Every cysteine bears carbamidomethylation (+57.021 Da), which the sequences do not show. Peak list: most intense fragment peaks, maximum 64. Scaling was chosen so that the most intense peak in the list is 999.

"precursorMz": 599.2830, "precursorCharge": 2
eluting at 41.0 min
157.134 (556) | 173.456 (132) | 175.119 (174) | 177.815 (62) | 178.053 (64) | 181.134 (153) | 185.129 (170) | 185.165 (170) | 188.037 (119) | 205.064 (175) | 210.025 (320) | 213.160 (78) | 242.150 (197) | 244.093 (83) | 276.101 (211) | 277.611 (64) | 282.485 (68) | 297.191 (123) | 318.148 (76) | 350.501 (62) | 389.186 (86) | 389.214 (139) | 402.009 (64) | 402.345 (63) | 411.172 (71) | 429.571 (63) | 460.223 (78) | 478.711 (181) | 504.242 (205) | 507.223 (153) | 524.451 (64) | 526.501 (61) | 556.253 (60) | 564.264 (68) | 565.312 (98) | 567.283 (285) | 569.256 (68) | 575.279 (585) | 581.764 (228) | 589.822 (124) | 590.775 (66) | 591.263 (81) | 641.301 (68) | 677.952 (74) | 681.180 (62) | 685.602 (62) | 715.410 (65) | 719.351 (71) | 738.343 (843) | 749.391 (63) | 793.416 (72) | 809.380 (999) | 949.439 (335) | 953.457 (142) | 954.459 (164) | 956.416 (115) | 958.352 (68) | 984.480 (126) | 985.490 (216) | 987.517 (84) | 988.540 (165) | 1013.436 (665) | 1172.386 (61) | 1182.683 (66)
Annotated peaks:
157.134 → a2
175.119 → y1
185.129 → b2
205.064 → GM(+15.99) internal
242.150 → b3
276.101 → GM(+15.99)A internal
318.148 → LGM(+15.99) internal
389.186 → b4
389.214 → y3
460.223 → b5
478.711 → y8(2+)
504.242 → y4
507.223 → y9(2+)
567.283 → precursor-64(2+)
575.279 → y5
590.775 → precursor-17(2+)
738.343 → y6
809.380 → y7
949.439 → y9-64
956.416 → y8
1013.436 → y9
Call: ALGM(+15.99)AYADVDR
Confidence: very high
Modifications: oxidation on M4
Chemical formula: C50H80N14O18S
Monoisotopic mass: 1196.5496 Da
Precursor mass error: +1.6 ppm
Bonds covered: 8 of 10
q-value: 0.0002
Species: Dehalococcoides mccartyi
Observed mass: 1196.551 Da
Stretches of unproven order: A1-L2, V9-D10

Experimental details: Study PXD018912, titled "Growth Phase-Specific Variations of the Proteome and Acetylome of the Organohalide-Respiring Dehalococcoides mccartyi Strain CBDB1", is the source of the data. The sample was prepared from Dehalococcoides mccartyi CBDB1. Experimental condition: strain: CBDB1; material: cells; medium: carbonate-buffered synthetic medium with acetate, hydrogen and 1,2,3-trichlorobenzene. Proteins were proteolysed with trypsin.